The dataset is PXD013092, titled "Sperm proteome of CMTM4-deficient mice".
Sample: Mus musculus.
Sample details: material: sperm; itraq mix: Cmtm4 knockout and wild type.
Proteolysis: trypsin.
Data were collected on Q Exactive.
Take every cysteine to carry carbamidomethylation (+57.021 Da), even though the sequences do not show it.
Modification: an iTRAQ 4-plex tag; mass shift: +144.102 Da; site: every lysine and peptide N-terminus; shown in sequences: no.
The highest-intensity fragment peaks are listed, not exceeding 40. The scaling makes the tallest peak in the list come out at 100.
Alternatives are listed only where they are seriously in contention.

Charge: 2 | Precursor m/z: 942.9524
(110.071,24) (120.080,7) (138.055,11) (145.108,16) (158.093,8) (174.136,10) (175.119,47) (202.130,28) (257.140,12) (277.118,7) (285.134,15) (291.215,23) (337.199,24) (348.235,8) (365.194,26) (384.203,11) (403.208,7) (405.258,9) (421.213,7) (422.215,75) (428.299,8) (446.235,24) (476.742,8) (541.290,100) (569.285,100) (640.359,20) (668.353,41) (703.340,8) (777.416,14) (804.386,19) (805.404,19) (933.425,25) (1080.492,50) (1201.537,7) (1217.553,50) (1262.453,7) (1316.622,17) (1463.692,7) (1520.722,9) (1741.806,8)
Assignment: GYGFVHFETQEAAER [secure, 99%]
Molecular formula: C82[13C]3H121N22[15N]O26 | Share of listed intensity explained: 90% | Neutral mass: 1883.890 Da
Annotated peaks:
| m/z | ion |
|---|---|
| 175.12 | y1 |
| 446.24 | y4 |
| 703.34 | y6 |
| 804.39 | y7 |
| 933.43 | y8 |
| 1080.49 | y9 |
| 1217.55 | y10 |
| 1316.62 | y11 |
| 1463.69 | y12 |
| 1520.72 | y13 |
| 202.13 | b1 |
| 365.19 | b2 |
| 422.22 | b3 |
| 569.29 | b4 |
| 668.35 | b5 |
| 805.40 | b6 |
| 476.74 | b7++ |
| 158.09 | y1-NH3 |
| 174.14 | a1 |
| 337.20 | a2 |
| 541.29 | a4 |
| 640.36 | a5 |
| 777.42 | a6 |
| 257.14 | int(HF-CO) |
| 277.12 | int(FE) |
| 285.13 | int(HF) |
| 384.20 | int(FVH) |
| 110.07 | H immonium |
| 120.08 | F immonium |
| 145.11 | intact tag |